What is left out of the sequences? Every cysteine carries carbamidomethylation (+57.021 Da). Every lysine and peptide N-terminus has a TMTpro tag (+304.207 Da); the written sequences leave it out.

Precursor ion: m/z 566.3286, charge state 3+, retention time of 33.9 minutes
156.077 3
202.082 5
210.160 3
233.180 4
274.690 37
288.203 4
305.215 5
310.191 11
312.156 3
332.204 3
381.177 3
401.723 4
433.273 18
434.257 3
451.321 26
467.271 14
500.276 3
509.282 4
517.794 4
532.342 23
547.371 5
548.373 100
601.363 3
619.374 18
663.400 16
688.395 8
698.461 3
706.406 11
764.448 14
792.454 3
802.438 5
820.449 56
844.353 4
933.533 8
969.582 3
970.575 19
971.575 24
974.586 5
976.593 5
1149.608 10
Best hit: QVSSNLTDPK
How sure: firm
PTMs: only the fixed ones
Chemical formula: C61[13C]14H127N15[15N]4O24
Backbone bonds with an ion: 9 of 9
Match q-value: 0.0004
Organism: Mus musculus
Observed mass: 1695.964 Da
Peak annotations: {"202.08": "int. SN", "274.69": "y2++", "305.22": "intact tag", "332.20": "y3++", "433.27": "b1", "451.32": "y1", "532.34": "b2", "548.37": "y2", "601.36": "b3-H2O", "619.37": "b3", "663.40": "y3", "688.40": "b4-H2O", "706.41": "b4", "764.45": "y4", "792.45": "a5", "802.44": "b5-H2O", "820.45": "b5", "933.53": "b6", "1149.61": "b8"}

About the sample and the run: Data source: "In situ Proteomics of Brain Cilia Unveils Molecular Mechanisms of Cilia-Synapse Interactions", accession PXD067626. Species: Mus musculus. Sample conditions: extract: streptavidin-enriched biotinylated proteins; fraction: fraction 6. The protease used was trypsin. Spectra were acquired by HCD fragmentation.